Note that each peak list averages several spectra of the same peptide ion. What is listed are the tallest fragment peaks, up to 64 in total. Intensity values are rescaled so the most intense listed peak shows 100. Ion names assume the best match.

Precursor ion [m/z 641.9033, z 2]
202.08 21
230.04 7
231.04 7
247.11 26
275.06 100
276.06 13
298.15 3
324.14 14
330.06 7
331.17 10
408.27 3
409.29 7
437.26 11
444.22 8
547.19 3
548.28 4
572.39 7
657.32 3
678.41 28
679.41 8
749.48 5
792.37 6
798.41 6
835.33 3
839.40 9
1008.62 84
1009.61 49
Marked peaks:
y3 331.17
y4 444.22
y5 572.39
y7 798.41
y9 1008.62
b2 275.06
b7 839.40
a2 247.11
y9 isotope 1009.61
Top candidate: HHPLLLQLIAK
P(correct): 0.99
PTMs: none; Monoisotopic mass: 1281.7921 Da

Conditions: Biological source: Zea mays. The data were collected using HCD fragmentation. Fragments were measured at unit resolution, so match them within 0.5 m/z.